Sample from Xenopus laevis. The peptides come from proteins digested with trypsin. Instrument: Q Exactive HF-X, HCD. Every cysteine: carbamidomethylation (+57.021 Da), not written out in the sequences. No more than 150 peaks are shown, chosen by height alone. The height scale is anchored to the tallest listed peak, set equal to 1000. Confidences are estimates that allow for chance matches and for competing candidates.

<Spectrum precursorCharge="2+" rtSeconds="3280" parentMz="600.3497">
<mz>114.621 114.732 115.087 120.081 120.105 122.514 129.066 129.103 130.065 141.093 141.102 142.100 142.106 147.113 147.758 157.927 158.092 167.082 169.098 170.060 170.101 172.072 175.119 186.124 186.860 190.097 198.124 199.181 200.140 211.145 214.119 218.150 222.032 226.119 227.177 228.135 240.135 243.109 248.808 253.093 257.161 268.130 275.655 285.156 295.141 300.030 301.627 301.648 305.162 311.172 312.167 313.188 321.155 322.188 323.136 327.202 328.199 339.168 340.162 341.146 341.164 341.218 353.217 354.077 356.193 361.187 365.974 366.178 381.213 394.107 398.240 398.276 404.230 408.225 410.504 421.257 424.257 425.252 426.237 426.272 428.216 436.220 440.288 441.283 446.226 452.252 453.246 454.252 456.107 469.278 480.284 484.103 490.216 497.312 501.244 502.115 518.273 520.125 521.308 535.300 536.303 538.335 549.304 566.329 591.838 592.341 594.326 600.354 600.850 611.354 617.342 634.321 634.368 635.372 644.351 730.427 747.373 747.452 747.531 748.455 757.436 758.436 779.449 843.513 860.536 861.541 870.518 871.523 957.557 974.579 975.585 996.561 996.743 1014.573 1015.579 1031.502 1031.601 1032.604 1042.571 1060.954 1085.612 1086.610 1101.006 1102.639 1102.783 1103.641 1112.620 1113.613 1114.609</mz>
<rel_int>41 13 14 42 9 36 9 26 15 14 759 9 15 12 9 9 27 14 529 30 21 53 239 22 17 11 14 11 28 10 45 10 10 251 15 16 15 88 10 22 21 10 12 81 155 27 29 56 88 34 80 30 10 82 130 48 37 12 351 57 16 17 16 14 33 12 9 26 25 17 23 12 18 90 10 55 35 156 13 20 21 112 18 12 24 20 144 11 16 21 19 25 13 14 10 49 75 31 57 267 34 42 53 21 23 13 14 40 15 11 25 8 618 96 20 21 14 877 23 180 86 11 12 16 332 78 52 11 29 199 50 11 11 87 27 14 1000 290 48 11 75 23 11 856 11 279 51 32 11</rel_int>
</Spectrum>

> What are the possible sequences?
PAGNLLVNVFR (firm)

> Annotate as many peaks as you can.
120.081	immonium F
129.066	AG internal
141.102	a2+
142.106	a2+ isotope
158.092	y1-NH3+
169.098	b2+
170.101	b2+ isotope
172.072	GN internal
175.119	y1+
186.124	VN-CO internal
198.124	a3+
199.181	LL-CO internal
200.140	NL-CO internal
214.119	VN internal
226.119	b3+
227.177	LL internal
228.135	NL internal
243.109	AGN internal
285.156	GNL internal
305.162	y2-NH3+
312.167	a4+
313.188	VNV internal
322.188	y2+
323.136	b4-NH3+
327.202	LVN internal
340.162	b4+
341.164	b4+ isotope
341.218	NLL internal
356.193	AGNL internal
361.187	NVF internal
398.240	GNLL internal
404.230	y3-NH3+
421.257	y3+
425.252	a5+
426.272	LVNV internal
436.220	b5-NH3+
440.288	NLLV internal
453.246	b5+
454.252	b5+ isotope
518.273	y4-NH3+
535.300	y4+
536.303	y4+ isotope
538.335	a6+
549.304	b6-NH3+
566.329	b6+
591.838	prec-NH3++
592.341	prec-NH3++ isotope
600.354	prec++
600.850	prec++ isotope
617.342	y5-NH3+
634.368	y5+
635.372	y5+ isotope
730.427	y6-NH3+
747.452	y6+
748.455	y6+ isotope
779.449	b8+
843.513	y7-NH3+
860.536	y7+
861.541	y7+ isotope
957.557	y8-NH3+
974.579	y8+
975.585	y8+ isotope
1014.573	y9-NH3+
1015.579	y9-NH3+ isotope
1031.601	y9+
1032.604	y9+ isotope
1085.612	y10-NH3+
1086.610	y10-NH3+ isotope
1102.639	y10+
1103.641	y10+ isotope

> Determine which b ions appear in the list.
b2, b3, b4, b5, b6 and b8.

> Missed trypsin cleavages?
Zero missed sites.